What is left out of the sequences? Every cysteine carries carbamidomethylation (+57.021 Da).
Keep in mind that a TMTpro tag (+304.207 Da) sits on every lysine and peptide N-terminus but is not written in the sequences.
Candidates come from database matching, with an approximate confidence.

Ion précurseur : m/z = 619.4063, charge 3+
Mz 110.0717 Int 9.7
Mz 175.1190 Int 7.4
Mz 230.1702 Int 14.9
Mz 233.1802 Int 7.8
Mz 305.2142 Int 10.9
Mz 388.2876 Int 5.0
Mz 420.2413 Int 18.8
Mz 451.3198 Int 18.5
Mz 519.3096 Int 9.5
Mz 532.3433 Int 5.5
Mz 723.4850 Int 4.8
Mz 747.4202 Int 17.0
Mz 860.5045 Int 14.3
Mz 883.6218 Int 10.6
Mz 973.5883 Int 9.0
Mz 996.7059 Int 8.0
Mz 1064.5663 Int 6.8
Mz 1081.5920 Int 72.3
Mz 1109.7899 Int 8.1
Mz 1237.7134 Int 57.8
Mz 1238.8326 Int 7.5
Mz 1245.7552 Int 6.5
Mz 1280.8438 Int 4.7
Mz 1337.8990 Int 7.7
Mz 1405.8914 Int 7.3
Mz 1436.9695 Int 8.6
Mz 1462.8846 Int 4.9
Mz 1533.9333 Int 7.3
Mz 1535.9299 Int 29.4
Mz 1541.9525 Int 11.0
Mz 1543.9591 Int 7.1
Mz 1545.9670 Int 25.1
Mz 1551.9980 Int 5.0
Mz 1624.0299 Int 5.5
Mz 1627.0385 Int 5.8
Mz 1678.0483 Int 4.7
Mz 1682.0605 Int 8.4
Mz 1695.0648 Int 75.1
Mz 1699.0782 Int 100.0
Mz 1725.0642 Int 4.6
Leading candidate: DVVEIIKK
ID confidence: very strong
PTMs: only the fixed ones
Monoisotopic mass: 1855.1964 Da
Matched intensity: 24%
Backbone bonds with an ion: 7 of 7
Protein match: Aldehyde dehydrogenase (ALDH3A2, A0A9F3QRN0)
Residues: 259-266
Protein's organism: Python bivittatus
Peak annotations: 420.2413 (b1), 451.3198 (y1), 747.4202 (b4), 860.5045 (b5), 305.2142 (tag ion), 883.6218 (y2), 519.3096 (b2), 973.5883 (b6), 1436.9695 (y7), 1109.7899 (y4), 996.7059 (y3), 1337.8990 (y6), 1238.8326 (y5), 1405.8914 (b7)

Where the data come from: The material is from Python bivittatus. Sample conditions: material: heart ventricle tissue; mixed: pooled feeding timepoints (TMT multiplex). Cleaved with trypsin. Acquired on Q Exactive HF-X. The software merged each recognised isotope cluster into one peak at charge 1.